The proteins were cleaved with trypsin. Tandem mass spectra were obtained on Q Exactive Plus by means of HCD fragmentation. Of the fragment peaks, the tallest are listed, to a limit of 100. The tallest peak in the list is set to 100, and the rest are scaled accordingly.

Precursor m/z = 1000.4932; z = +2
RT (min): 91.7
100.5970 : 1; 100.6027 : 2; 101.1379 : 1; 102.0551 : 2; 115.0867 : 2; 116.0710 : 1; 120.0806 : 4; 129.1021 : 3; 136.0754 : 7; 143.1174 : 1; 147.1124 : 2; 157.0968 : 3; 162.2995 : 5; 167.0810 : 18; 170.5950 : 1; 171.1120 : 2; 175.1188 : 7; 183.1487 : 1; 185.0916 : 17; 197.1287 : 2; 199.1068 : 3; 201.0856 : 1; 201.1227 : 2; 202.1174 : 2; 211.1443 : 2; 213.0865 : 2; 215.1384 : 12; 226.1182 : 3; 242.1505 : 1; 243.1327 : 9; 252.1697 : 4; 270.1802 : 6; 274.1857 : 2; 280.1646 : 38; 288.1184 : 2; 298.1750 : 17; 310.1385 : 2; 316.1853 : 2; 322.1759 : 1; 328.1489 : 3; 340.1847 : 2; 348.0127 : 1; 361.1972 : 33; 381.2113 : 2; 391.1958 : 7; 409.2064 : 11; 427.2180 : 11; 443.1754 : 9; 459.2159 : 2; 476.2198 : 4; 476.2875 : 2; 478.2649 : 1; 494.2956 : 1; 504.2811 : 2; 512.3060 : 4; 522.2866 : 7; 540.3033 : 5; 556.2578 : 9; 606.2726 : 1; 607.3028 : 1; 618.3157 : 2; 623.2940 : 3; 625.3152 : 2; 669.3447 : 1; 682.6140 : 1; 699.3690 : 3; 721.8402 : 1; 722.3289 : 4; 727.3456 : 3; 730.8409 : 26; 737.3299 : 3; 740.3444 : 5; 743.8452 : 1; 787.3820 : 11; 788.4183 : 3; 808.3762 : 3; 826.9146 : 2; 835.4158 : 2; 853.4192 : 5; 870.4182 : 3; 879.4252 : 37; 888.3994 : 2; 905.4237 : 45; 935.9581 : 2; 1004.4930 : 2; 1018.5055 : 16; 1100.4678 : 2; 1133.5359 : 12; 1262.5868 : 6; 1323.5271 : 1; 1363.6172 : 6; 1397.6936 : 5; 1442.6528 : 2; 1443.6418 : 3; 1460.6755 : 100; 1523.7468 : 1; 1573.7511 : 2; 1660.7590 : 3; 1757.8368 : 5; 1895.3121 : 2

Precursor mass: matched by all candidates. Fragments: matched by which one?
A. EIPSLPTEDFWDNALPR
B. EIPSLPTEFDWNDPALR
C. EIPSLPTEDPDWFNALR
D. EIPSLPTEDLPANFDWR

D fits best. Matched b and y ion counts: 16 for A, 15 for B, 16 for C and 22 for D.

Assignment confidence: confident, 99%
Explained peaks: 102.06 is a1, 120.08 is imm F, 157.10 is internal PS-CO, 167.08 is internal PS-H2O, 171.11 is internal PT-CO, 175.12 is y1, 183.15 is internal IP-CO, 185.09 is internal PS, 199.11 is internal PT, 201.12 is internal SL, 211.14 is internal IP, 215.14 is a2, 243.13 is b2, 280.16 is internal IPS-H2O, 298.18 is internal IPS, 310.14 is internal PTE-H2O, 322.18 is b3-H2O, 328.15 is internal PTE, 340.18 is b3, 361.20 is y2, 409.21 is b4-H2O, 427.22 is b4, 443.18 is internal PTED, 476.22 is y3, 512.31 is a5, 522.29 is b5-H2O, 540.30 is b5, 556.26 is internal PTEDL, 606.27 is y4-NH3, 623.29 is y4, 625.32 is internal PSLPTE, 721.84 is y12-H2O++, 722.33 is y12-NH3++, 730.84 is y12++, 737.33 is y5, 787.38 is y13++, 808.38 is y6, 870.42 is y15-H2O++, 879.43 is y15++, 888.40 is y7-NH3, 905.42 is y7, 935.96 is y16++, 1018.51 is y8, 1133.54 is y9, 1262.59 is y10, 1363.62 is y11, 1442.65 is y12-H2O, 1443.64 is y12-NH3, 1460.68 is y12, 1573.75 is y13, 1757.84 is y15